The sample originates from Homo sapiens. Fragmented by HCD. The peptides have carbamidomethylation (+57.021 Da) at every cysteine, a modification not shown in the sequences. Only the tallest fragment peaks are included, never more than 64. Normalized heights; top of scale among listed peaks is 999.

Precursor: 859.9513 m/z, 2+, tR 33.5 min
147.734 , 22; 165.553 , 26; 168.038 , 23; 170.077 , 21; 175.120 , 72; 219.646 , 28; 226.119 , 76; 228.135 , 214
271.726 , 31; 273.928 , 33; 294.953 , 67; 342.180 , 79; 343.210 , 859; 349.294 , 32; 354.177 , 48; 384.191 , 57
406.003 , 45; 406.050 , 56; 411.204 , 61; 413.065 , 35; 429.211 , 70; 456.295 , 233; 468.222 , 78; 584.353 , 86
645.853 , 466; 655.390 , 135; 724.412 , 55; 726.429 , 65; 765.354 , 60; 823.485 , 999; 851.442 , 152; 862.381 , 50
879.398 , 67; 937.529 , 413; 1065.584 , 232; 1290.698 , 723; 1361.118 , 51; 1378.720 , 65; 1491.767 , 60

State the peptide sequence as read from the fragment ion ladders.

With a charge of 2+, the precursor at m/z 859.9513 amounts to 1717.888 Da as a neutral molecule.

y series (read from the C-terminus; start 19.018, water plus a proton):
y1 175.120: +156.102 = R
y3 343.210: +168.090 = possibly A + P (order not shown)
y4 456.295: +113.085 = L/I
y5 584.353: +128.058 = Q
y6 655.390: +71.037 = A
y7 726.429: +71.039 = A
y8 823.485: +97.056 = P
y9 937.529: +114.044 = N
y10 1065.584: +128.055 = Q
y12 1290.698: +225.114 = possibly P + Q (order not shown)
y14 1491.767: +201.069 = possibly N + S (order not shown)
From: last y ion; to: whole peptide (MH+); difference: 227.13 = possibly A + R, or L/I + N, or Q + V (order not shown)

From the N-terminus, the b series, with one proton (1.007) as its origin:
b2 228.135: +227.128 = possibly A + R, or L/I + N, or Q + V (order not shown)
b3 342.180: +114.045 = N
b4 429.211: +87.031 = S

Putting the steps together: [gap 227.128]NS[gap 225.114]QNPAAQL[gap 168.090]R. This is not a full sequence. L is written for L/I.

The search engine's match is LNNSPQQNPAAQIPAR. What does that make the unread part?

227.128 Da is LN, whose residues add up to 227.127.
225.114 Da is PQ, whose residues add up to 225.111.
168.090 Da is PA, whose residues add up to 168.090.
Its calculated mass is 1717.886 Da, and the precursor gives 1717.888.

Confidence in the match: 0.99
Peak identities: 175.120 [y1 +R] | 343.210 [y3 +PA] | 456.295 [y4 +I] | 584.353 [y5 +Q] | 655.390 [y6 +A] | 726.429 [y7 +A] | 823.485 [y8 +P] | 937.529 [y9 +N] | 1065.584 [y10 +Q] | 1290.698 [y12 +PQ] | 645.853 [y12(2+)] | 1491.767 [y14 +NS] | 228.135 [b2 +LN] | 342.180 [b3 +N] | 429.211 [b4 +S] | 411.204 [b4-H2O] | 765.354 [b7-NH3] | 879.398 [b8-NH3] | 851.442 [precursor-NH3(2+)] | 226.119 [internal PQ] | 354.177 [internal PQQ] | 468.222 [internal PQQN]